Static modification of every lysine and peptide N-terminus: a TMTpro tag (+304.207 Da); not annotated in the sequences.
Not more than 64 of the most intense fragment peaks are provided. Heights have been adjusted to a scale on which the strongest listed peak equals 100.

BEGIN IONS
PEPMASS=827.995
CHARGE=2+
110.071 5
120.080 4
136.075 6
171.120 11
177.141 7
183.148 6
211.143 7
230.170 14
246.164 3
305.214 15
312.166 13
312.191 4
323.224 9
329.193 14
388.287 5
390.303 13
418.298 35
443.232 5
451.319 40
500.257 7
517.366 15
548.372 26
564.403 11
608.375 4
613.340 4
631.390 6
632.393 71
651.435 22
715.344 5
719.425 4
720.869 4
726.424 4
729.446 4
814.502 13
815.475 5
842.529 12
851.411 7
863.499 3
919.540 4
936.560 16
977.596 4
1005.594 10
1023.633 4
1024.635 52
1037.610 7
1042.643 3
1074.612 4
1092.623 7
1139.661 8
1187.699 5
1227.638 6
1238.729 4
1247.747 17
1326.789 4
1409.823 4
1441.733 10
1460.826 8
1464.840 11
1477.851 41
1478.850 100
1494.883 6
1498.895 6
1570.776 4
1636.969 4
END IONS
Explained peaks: y3 (329.193), y4 (443.232), y5 (500.257), y6 (613.340), y7 (726.424), y9 (936.560), y10 (1037.610), b4 (719.425), b7 (1042.643), b10 (1326.789), y3-NH3 (312.166), y9-NH3 (919.540), b7-H2O (1024.635), cleaved tag (305.214)
Putative peptide: SP(ox)LTPILLGNPGR
ID confidence: doubtful
Neutral mass: 1653.975 Da

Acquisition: This sample is of Mus musculus origin. Experimental condition: strain: C57BL/6J; genotype: wild type; mixed in run: ages 6, 15, 24 and 30 months. The proteins underwent trypsin digestion. The mass spectrometer was Orbitrap Fusion Lumos.